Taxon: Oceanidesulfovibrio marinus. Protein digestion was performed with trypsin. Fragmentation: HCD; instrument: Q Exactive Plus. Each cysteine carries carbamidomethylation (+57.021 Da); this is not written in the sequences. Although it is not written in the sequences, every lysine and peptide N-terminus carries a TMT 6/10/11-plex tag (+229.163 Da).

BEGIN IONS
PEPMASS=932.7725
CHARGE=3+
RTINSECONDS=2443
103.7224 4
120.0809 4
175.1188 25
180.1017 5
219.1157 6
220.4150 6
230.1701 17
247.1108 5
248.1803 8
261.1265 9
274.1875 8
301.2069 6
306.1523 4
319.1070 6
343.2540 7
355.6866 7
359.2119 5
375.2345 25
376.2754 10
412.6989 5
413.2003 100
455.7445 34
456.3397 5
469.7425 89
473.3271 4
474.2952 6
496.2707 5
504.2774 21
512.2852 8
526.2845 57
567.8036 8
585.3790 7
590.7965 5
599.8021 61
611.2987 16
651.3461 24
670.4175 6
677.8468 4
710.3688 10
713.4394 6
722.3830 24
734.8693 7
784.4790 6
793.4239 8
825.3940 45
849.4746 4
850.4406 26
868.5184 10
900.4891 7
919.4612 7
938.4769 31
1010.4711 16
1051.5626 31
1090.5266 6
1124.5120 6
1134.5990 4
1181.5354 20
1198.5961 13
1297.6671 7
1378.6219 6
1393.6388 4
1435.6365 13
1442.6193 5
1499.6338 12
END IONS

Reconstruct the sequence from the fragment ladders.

The precursor ion at m/z 932.7725 carries charge 3+, so its neutral mass is 2795.296 Da.

y-ion ladder, read starting at the C-terminus, from H2O plus a proton (19.018):
y1 175.1188: +156.1010 = R
y2 274.1875: +99.0687 = V
y3 375.2345: +101.0470 = T
y4 504.2774: +129.0429 = E
y5 651.3461: +147.0687 = F
y6 722.3830: +71.0369 = A
y7 793.4239: +71.0409 = A
y8 850.4406: +57.0167 = G
y9 1010.4711: +160.0305 = C(+57.02)
y10 1124.5120: +114.0409 = N
y11 1181.5354: +57.0234 = G
y? 1442.6193: +261.0839 = a gap (could be C(+57.02) + T, or M(+15.99) + N, in either order)
y? 1499.6338: +57.0145 = G
Remaining mass between the last y ion and MH+: 1296.67 = a gap (residues unknown)

The b series is read from the N-terminus and starts from a proton (1.007):
b1 359.2119: +358.2046 = E with the terminal +229.16
b2 496.2707: +137.0588 = H
b3 611.2987: +115.0280 = D
b4 710.3688: +99.0701 = V
b5 825.3940: +115.0252 = D
b6 938.4769: +113.0829 = L/I
b7 1051.5626: +113.0857 = L/I
b8 1198.5961: +147.0335 = M(+15.99)
b9 1297.6671: +99.0710 = V

Putting the steps together: EHDVDLLM[Oxidation]VG{261.0839}GNCGAAFETVR. This is not a full sequence. Read L as L or I.

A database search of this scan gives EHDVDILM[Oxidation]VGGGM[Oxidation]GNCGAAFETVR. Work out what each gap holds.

261.0839: GGM[Oxidation], 261.078 by calculation
Its calculated mass is 2795.288 Da, and the precursor gives 2795.296.

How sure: very high
Fragment ions:
413.20,b5++
469.74,b6++
599.80,b8++
526.28,b7++
825.39,b5+
1051.56,b7+
938.48,b6+
850.44,y8+
375.23,y3+
175.12,y1+
651.35,y5+
722.38,y6+
504.28,y4+
1181.54,y11+
230.17,whole tag
611.30,b3+
1010.47,y9+
1198.60,b8+
1435.64,y15-CH4SO+
1499.63,y15+
710.37,b4+
261.13,internal-LM[Oxidation]
274.19,y2+
793.42,y7+
1297.67,b9+
355.69,b4++
734.87,b12++
1124.51,y10+
319.11,internal-M[Oxidation]GN
219.12,internal-M[Oxidation]V-CO
1378.62,y14-CH4SO+
496.27,b2+
247.11,internal-M[Oxidation]V
590.80,b8-H2O++
359.21,b1+
1442.62,y14+
1134.60,b8-CH4SO+
677.85,b10++
120.08,F immonium
306.15,b3++